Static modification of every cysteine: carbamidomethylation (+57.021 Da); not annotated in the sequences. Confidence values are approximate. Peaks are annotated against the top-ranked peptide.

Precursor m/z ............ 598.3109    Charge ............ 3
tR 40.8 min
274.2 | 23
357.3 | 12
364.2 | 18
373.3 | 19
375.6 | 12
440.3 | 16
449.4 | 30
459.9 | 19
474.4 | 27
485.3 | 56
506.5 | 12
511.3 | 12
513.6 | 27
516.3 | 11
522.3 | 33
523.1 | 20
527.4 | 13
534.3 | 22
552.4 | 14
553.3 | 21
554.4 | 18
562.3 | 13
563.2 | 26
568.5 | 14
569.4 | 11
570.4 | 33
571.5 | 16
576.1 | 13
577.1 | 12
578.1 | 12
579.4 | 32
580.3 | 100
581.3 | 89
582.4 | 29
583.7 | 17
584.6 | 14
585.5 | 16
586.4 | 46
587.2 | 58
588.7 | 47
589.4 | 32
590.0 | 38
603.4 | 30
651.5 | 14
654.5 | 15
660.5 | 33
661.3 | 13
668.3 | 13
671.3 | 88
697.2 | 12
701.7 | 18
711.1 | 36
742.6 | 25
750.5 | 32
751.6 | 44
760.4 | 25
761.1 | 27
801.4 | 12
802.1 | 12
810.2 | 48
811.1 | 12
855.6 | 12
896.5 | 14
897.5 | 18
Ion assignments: 274.2 -> y2, 373.3 -> y3, 474.4 -> y4, 603.4 -> y5, 750.5 -> y6, 897.5 -> y7, 449.4 -> y7^2, 570.4 -> y9^2, 553.3 -> b5, 654.5 -> b6, 896.5 -> b8, 522.3 -> b9^2, 660.5 -> b11^2, 711.1 -> b12^2, 760.4 -> b13^2, 810.2 -> b14^2
Proposed peptide: QHTSVTLEFFETVVR
Probability: 0.99
Other contenders: none
Elemental formula: C81H125N21O25 | Error: -2.6 ppm | Share of listed intensity explained: 26% | Cleavages seen: 9 of 14 | Protein match: Exportin-T (XPOT, O43592)

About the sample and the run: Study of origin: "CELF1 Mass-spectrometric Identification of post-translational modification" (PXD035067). Organism(s): Homo sapiens. Conditions of this sample: strain: MCF-10A; material: cells, GFP-CELF1 immunoprecipitate gel band; genotype: overexpression of GFP-tagged wild-type CELF1; extract: trypsin digest. Protease: trypsin. Mass spectrometer Orbitrap Fusion Lumos, fragmentation CID. The fragment scans are low resolution (about ±0.5 m/z).